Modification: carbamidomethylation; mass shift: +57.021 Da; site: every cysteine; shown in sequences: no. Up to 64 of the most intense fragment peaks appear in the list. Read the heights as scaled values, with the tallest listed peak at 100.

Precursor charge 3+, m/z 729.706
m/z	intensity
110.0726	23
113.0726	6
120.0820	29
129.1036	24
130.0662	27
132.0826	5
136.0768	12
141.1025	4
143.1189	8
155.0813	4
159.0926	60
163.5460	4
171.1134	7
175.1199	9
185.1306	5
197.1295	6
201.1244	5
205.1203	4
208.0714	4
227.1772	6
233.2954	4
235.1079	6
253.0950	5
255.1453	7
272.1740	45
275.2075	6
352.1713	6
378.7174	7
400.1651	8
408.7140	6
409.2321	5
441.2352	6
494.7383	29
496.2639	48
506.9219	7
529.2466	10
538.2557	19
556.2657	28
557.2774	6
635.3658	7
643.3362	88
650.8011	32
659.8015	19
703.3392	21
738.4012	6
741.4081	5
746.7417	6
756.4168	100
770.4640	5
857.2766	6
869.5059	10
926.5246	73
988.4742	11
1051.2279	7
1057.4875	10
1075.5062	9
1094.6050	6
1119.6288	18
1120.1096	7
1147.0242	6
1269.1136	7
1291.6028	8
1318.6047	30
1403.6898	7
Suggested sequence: RFHDFLGDSWGILFSHPR
Conf.: 99%
Modified residues: none | Molecular formula: C103H143N29O25 | Monoisotopic mass: 2186.0810 Da | Intensity explained: 79% | Protein match: Peroxiredoxin-6 (PRDX6, P30041) | Protein positions: 24-41 | Species: Homo sapiens
Peak identities: imm. H at 110.07, imm. F at 120.08, internal LG-CO at 143.12, imm. W at 159.09, internal LG at 171.11, y1 at 175.12, y3++ at 205.12, internal IL at 227.18, internal FS at 235.11, internal HD at 253.10, y2-NH3 at 255.15, y2 at 272.17, b5++ at 352.17, y6++ at 378.72, internal FHD at 400.17, b6++ at 408.71, y3 at 409.23, b3 at 441.24, b8++ at 494.74, y4 at 496.26, b9-H2O++ at 529.25, b9++ at 538.26, b4 at 556.27, y5 at 643.34, b11-H2O++ at 650.80, b11++ at 659.80, b5 at 703.34, y6-H2O at 738.40, y6 at 756.42, y7 at 869.51, y8 at 926.52, b8 at 988.47, b9-H2O at 1057.49, b9 at 1075.51, y9-H2O at 1094.61, b11 at 1318.60

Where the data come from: The material is from Homo sapiens. Fragmentation was carried out by HCD.